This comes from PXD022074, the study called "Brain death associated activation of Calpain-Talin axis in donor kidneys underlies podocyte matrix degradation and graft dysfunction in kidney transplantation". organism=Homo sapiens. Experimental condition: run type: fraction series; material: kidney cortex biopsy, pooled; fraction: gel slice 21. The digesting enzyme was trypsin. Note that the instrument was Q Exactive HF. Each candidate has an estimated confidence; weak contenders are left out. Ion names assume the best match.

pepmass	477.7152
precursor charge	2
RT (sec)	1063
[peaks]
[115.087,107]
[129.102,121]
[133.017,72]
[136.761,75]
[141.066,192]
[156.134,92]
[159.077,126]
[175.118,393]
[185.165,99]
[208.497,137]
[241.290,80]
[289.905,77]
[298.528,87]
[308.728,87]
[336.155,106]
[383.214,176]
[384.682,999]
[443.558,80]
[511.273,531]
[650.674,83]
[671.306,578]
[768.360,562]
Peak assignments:
- y1, 175.118
- y3, 383.214
- y4, 511.273
- y5, 671.306
- y5^2, 336.155
- y6, 768.360
- y6^2, 384.682
- a2, 159.077
Assignment: ADPC[Carbamidomethyl]QAHR
Assignment confidence: almost certain
Other contenders: none found
Molecular formula: C37H59N15O13S
Calculated mass: 953.4137 Da
Cleavages seen: 5 of 7
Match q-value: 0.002
Protein match: Uromodulin (UMOD, P07911)
Termini: one end was not made by the enzyme